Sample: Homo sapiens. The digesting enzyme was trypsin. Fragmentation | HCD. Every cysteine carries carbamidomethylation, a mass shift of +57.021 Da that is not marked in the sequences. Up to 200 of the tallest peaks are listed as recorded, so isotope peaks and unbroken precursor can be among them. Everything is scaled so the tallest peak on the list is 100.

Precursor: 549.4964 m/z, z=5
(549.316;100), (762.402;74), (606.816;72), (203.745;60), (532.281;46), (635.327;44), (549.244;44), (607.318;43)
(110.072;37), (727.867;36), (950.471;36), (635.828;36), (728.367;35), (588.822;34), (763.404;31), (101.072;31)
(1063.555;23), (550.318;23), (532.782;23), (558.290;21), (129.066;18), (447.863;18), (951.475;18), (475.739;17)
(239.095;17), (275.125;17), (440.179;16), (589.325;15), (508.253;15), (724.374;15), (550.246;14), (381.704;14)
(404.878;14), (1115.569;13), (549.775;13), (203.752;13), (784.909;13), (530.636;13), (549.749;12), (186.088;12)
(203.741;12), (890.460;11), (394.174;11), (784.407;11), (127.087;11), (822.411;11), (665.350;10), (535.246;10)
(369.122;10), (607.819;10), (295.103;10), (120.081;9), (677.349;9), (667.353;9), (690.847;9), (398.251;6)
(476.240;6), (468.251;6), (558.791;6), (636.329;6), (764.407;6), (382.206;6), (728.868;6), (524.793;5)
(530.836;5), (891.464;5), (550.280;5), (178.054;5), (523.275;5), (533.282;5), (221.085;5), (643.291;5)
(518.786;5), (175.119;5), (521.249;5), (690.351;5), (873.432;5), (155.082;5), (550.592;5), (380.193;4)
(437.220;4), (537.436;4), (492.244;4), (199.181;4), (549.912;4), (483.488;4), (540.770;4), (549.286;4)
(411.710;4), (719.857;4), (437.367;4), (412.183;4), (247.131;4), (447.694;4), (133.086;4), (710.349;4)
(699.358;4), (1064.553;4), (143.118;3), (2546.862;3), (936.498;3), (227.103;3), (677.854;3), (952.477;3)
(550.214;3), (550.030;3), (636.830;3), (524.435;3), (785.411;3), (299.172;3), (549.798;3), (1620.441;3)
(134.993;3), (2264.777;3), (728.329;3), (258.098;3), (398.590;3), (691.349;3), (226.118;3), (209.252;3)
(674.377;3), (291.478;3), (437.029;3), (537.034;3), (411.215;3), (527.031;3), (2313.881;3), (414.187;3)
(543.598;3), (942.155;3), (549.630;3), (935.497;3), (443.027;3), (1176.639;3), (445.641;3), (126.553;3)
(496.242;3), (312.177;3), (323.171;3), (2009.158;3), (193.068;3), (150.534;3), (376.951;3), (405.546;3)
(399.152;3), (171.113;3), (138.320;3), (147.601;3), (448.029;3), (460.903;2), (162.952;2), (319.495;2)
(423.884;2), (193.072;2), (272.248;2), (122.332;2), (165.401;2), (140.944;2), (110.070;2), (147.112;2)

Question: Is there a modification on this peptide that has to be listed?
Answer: Yes, it carries deamidation on N7.

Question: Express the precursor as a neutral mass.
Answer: M = (m/z − 1.00728) × 5 = 2742.446 Da.

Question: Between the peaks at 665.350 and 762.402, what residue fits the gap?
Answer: It works out to 97.052, which fits proline (P) (residue mass 97.053).

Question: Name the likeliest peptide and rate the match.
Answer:
#1 GALRPGN(deam)GPEILLGQGPPQQPPQQHR (99%)

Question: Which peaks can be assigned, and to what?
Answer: 175.119 y_1, 312.177 y_2, 665.350 y_5, 762.402 y_6, 381.704 y_6(2+), 890.460 y_7, 1115.569 y_9, 558.290 y_9(2+), 606.816 y_10(2+), 404.878 y_10(3+), 635.327 y_11(2+), 423.884 y_11(3+), 699.358 y_12(2+), 727.867 y_13(2+), 784.407 y_14(2+), 523.275 y_14(3+), 129.066 b_2, 398.251 b_4, 667.353 b_7, 724.374 b_8, 411.215 b_9(2+), 950.471 b_10, 475.739 b_10(2+), 1063.555 b_11, 532.281 b_11(2+), 1176.639 b_12, 588.822 b_12(2+), 873.432 y_7-NH3, 437.220 y_7-NH3(2+), 690.847 y_12-NH3(2+), 101.072 a_2, 127.087 int PG-CO, 143.118 int LG-CO, 155.082 int PG, 171.113 int LG, 186.088 int GQ, 226.118 int PQ, 227.103 int PE, 299.172 int LGQ, 323.171 int PPQ, 380.193 int QGPP, 399.152 int N(deam)GPE, 110.072 Imm-H, 382.206 y_6(2+) M+1, 476.240 b_10(2+) M+1, 532.782 b_11(2+) M+1, 533.282 b_11(2+) M+2, 558.791 y_9(2+) M+1, 589.325 b_12(2+) M+1, 607.318 y_10(2+) M+1, 607.819 y_10(2+) M+2, 635.828 y_11(2+) M+1, 636.329 y_11(2+) M+2, 636.830 y_11(2+) M+3, 691.349 y_12-NH3(2+) M+1, 728.367 y_13(2+) M+1, 728.868 y_13(2+) M+2, 763.404 y_6 M+1, 764.407 y_6 M+2, 784.909 y_14(2+) M+1, 785.411 y_14(2+) M+2, 891.464 y_7 M+1, 951.475 b_10 M+1, 952.477 b_10 M+2, 1064.553 b_11 M+1

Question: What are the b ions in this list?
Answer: b2, b4, b7, b8, b9, b10, b11 and b12.

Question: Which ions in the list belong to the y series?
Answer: y1, y2, y5, y6, y7, y9, y10, y11, y12, y13 and y14.